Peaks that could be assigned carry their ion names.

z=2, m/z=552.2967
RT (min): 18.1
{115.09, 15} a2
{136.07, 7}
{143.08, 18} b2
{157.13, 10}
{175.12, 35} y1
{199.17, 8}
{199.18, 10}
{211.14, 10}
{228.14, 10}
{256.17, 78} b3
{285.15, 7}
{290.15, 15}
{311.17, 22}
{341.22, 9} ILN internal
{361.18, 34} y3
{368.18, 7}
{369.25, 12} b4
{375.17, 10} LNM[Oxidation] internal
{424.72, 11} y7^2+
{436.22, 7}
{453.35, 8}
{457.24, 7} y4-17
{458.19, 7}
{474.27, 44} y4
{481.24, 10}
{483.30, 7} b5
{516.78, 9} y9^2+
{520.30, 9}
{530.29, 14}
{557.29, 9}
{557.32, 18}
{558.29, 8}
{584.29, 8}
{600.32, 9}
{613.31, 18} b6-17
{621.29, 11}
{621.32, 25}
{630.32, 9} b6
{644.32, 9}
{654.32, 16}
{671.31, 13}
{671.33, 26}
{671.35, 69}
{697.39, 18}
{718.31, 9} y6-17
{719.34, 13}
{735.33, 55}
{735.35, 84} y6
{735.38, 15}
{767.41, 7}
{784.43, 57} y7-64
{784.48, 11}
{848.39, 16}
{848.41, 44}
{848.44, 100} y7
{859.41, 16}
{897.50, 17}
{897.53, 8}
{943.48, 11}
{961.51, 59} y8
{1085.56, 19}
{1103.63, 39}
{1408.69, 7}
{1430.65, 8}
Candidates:
- AAILNM[Oxidation]IADR [99%]
Calculated monoisotopic mass: 1102.5805 Da; Share of listed intensity explained: 48%; Order not shown by the fragments: A8-D9

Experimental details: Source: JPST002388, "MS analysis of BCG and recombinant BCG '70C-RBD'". Conditions of this sample: organism: Mycobacterium bovis BCG; medium: Sauton medium; extract: SDS-PAGE gel band, in-gel trypsin digest. Proteins were subjected to digestion with trypsin. Note that the instrument was TripleTOF 5600.